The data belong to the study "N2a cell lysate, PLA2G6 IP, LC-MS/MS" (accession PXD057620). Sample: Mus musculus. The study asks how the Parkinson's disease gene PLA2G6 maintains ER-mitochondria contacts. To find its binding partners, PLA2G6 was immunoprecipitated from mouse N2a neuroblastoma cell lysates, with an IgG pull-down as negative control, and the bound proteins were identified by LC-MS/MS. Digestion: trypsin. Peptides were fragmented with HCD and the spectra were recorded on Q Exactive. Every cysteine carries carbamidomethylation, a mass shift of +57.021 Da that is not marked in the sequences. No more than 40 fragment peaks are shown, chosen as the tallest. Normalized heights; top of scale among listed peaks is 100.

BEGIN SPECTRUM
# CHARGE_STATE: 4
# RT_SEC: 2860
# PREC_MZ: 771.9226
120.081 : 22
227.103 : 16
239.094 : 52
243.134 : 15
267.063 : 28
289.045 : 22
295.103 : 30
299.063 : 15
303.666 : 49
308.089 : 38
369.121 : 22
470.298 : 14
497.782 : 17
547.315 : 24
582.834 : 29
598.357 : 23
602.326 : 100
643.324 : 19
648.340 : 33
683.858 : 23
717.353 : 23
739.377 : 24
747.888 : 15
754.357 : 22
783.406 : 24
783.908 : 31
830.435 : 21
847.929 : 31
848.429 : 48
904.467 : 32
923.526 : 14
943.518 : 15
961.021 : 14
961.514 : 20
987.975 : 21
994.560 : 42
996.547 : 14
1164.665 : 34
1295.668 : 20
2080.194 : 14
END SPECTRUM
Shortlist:
  KDLLQPEVAVALLEAQAGTGHIIDPATSAR: confident, 99%
Modifications: none; Molecular formula: C135H226N38O44; Calculated mass: 3083.6615 Da; Explained intensity: 64%; Cleavages seen: 16 of 29; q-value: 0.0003; Protein match: Plectin (Plec, Q9QXS1); Protein positions: 3190-3219; Taxon: Mus musculus; Observed mass: 3083.661 Da
Annotation: 227.103 = b2-NH3, 243.134 = internal LE, 470.298 = b4, 497.782 = b9 2+, 547.315 = b10 2+, 582.834 = b11 2+, 598.357 = b5, 602.326 = y6, 648.340 = y13 2+, 683.858 = y14 2+, 717.353 = y7, 739.377 = y15-NH3 2+, 747.888 = y15 2+, 783.406 = y16 2+, 783.908 = y16 2+ 13C, 830.435 = y8, 847.929 = y17 2+, 848.429 = y17 2+ 13C, 904.467 = y18 2+, 923.526 = b8, 943.518 = y9, 961.021 = y19 2+, 994.560 = b9, 1164.665 = b11, 1295.668 = y13